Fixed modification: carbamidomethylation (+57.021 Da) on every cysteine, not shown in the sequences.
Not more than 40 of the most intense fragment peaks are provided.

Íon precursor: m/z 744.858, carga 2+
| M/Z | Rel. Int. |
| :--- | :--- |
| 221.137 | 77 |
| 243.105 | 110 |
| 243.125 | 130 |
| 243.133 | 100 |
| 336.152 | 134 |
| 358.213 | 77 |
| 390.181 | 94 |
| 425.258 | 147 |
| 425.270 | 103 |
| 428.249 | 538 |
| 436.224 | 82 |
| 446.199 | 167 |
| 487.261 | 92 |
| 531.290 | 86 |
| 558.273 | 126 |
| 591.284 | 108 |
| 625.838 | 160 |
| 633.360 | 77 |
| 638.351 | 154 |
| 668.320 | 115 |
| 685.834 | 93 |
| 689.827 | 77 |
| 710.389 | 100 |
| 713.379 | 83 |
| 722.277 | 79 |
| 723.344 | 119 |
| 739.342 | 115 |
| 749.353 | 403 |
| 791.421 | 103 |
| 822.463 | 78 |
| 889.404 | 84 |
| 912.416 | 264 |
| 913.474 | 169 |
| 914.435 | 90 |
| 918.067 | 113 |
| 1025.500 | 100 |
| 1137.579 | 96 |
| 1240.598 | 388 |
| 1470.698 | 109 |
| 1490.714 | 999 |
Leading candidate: TFSGALYGTWTER
Certainty: secure
Monoisotopic mass: 1487.7045 Da; Protein: Outer membrane autotransporter barrel domain protein (Amuc_0687, B2UPY9); Residues: 889-901; Taxon: Akkermansia muciniphila; Specificity: one end was not made by the enzyme; Residues whose order the peaks leave open: T1-F2, G4-A5, G8-T9, W10-R13
Peaks accounted for: 336.152 [b3], 446.199 [b5-H2O], 591.284 [y4], 749.353 [y6], 912.416 [y7], 1025.500 [y8], 1240.598 [y11]

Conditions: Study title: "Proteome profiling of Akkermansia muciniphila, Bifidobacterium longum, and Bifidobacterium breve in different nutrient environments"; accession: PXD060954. Sample: Akkermansia muciniphila ATCC BAA-835. The protease used was trypsin. The instrument in this experiment was timsTOF Pro.